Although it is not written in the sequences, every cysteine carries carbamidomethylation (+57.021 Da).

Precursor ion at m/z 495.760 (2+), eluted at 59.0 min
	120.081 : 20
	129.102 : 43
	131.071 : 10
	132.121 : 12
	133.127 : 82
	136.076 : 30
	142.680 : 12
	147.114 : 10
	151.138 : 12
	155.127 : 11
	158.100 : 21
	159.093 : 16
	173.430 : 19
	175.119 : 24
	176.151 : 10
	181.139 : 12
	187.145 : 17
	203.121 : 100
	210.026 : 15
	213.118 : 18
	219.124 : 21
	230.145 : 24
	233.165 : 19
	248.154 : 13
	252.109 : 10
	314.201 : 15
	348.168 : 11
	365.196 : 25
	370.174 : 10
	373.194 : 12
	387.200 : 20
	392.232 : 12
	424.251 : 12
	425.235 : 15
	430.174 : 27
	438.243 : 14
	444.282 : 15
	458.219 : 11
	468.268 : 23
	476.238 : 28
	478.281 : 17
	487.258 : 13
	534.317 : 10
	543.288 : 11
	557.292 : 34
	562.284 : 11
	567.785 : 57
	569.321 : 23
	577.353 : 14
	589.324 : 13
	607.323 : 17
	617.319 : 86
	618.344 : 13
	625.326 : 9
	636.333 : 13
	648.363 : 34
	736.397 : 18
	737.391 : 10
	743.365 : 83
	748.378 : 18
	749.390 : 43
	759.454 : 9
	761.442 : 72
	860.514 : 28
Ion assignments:
151.138 y(1)
314.201 y(2)
743.365 y(5)
438.243 y(6)^2+
248.154 b(2)
133.127 y(1)-18
424.251 y(3)-18
425.235 y(3)-17
230.145 b(2)-18
136.076 Y immonium
159.093 W immonium
Likeliest peptide: DK[Label:2H(4)]WDQYK[Label:2H(4)]
How sure: 0.85
Mods: a SILAC label on K2 and a SILAC label on K7
Chemical formula: C45H55[2H]8N11O14
Backbone bonds with an ion: 4 of 6
Protein match: Calcium homeostasis endoplasmic reticulum protein (CHERP, Q8IWX8)
Location: 878-884
Protein's organism: Homo sapiens
Precursor neutral mass: 989.505 Da

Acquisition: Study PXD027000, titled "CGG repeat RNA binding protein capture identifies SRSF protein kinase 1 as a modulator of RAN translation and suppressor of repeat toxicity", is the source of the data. The biological material was derived from Homo sapiens. Sample details: strain: HEK293T; material: cells; extract: FLAG pull-down of PP7-tagged RNA. Peptides were produced with trypsin as the protease. Fragment spectra were generated by HCD and measured on Orbitrap Fusion.